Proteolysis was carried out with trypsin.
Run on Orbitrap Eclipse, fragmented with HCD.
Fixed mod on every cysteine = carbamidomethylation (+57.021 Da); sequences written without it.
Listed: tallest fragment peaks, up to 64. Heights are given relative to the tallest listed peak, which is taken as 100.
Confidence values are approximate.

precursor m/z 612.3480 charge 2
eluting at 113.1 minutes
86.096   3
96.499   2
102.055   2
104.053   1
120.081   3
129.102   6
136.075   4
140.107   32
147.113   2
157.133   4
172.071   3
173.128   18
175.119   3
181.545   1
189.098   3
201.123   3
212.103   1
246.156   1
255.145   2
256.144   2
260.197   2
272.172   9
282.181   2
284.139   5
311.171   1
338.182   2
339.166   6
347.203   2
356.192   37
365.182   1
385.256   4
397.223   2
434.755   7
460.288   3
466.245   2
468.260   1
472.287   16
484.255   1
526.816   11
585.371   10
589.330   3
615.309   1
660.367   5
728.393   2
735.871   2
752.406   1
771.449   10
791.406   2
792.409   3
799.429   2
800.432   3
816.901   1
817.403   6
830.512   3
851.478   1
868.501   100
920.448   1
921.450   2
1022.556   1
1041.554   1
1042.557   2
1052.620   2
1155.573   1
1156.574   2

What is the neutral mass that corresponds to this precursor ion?
It comes to 1222.681 Da, via (m/z − 1.00728) × 2.

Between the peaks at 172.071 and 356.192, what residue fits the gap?
With a residue mass of 184.121, lysine (K) with propionylation matches the gap of 184.121.

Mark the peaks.
175.119 (y(1)+), 272.172 (y(2)+), 385.256 (y(3)+), 472.287 (y(4)+), 585.371 (y(5)+), 771.449 (y(6)+), 868.501 (y(7)+), 434.755 (y(7)++), 1052.620 (y(8)+), 526.816 (y(8)++), 172.071 (b(2)+), 356.192 (b(3)+), 752.406 (b(6)+), 255.145 (y(2)-NH3+), 851.478 (y(7)-NH3+), 338.182 (b(3)-H2O+), 339.166 (b(3)-NH3+), 173.128 (int. IS-CO), 201.123 (int. IS), 256.144 (int. PW-CO), 282.181 (int. K[+56.0262]P), 284.139 (int. PW), 397.223 (int. PWI), 468.260 (int. K[+56.0262]PW), 484.255 (int. PWIS), 86.096 (imm L/I)

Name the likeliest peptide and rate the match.
* GNK[+56.0262]PWISLPR [high]

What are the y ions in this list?
y1, y2, y3, y4, y5, y6, y7 and y8.

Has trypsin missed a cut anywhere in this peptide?
Zero missed sites.

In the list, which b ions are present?
b2, b3 and b6.